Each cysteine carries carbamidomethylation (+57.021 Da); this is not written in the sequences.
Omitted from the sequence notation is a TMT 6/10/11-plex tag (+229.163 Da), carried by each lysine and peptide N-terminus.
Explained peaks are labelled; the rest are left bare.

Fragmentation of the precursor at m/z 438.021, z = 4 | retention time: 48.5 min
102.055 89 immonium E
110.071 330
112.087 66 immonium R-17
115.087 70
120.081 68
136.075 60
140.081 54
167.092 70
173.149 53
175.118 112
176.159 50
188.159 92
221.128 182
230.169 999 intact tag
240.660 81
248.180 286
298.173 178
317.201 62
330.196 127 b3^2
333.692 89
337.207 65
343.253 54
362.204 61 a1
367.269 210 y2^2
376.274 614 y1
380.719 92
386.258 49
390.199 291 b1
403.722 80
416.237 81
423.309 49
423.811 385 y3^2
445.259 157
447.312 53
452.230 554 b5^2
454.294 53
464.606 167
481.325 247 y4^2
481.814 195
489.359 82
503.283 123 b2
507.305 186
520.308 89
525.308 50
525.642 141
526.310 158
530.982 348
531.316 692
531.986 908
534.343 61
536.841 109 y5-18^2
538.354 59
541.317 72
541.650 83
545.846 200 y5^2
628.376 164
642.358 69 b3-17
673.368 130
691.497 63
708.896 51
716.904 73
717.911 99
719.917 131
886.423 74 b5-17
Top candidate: CLREDLKK (0.99)
Modified residues: only the fixed ones
Species: Mus musculus
Precursor neutral mass: 1748.055 Da

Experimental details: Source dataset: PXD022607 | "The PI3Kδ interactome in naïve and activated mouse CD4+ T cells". Taxon: Mus musculus. Experimental condition: material: CD4+ T cell blasts; extract: streptavidin affinity purification; mixed: p110δ-AviTag vs control pull-down, unstimulated vs TCR-stimulated. Digestion enzyme: trypsin. Spectra were recorded on Q Exactive Plus using HCD fragmentation.